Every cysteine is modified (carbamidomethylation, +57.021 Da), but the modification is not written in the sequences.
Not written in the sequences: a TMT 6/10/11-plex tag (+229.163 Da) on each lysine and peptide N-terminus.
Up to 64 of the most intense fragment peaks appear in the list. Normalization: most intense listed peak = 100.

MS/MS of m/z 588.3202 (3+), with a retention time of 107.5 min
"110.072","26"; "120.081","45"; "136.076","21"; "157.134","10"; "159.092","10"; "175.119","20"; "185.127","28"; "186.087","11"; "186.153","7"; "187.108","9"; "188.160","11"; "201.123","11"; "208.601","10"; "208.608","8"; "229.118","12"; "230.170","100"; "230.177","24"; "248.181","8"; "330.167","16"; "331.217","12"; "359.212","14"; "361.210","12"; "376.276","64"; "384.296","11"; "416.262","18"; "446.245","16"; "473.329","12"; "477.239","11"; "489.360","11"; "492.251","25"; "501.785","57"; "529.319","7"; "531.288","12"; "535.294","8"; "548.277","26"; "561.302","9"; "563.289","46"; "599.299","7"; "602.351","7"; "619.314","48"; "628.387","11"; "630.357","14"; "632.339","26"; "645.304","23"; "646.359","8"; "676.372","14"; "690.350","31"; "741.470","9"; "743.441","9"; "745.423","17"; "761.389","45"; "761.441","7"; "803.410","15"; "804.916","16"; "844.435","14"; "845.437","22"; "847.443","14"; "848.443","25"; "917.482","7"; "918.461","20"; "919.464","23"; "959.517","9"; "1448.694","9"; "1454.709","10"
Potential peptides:
1) MMALQTDIVDLQR, probability 0.99
Formula: C72[13C]4H132N19[15N]O23S2 | Error: +3.8 ppm | Protein's organism: Homo sapiens | Order not fixed by the main ion series: T6-D7, L11-Q12
Fragment assignments:
230.170  whole tag
563.289  b3
492.251  b2
175.119  y1
416.262  y3
676.372  b4
630.357  y5
361.210  b1
531.288  y4
959.517  y8
743.441  y6
535.294  a3

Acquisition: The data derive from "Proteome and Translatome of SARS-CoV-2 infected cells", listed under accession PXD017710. The sample is from Homo sapiens. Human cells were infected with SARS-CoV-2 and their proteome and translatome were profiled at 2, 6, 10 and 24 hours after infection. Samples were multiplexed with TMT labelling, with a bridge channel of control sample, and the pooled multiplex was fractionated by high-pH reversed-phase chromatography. Recorded for this sample: run type: fraction series; material: cells; fraction: 5. enzyme=trypsin. Measured on Q Exactive HF (HCD).